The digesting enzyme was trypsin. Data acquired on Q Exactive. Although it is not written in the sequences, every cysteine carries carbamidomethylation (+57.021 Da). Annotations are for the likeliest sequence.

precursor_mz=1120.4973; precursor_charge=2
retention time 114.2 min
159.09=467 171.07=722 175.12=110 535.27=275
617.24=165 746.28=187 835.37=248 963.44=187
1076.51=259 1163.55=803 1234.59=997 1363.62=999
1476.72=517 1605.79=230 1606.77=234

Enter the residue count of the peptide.
Number of residues: 19.

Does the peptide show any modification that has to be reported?
Yes, as follows: oxidation on M5.

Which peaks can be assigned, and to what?
159.09 (imm(W)), 175.12 (y1), 535.27 (y4), 617.24 (b5-H2O), 746.28 (b6-H2O), 835.37 (y7), 963.44 (y8), 1076.51 (y9), 1163.55 (y10), 1234.59 (y11), 1363.62 (y12), 1476.72 (y13)

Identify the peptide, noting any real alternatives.
ETWAM(+15.99)ELEASLQNGECTVR [99%]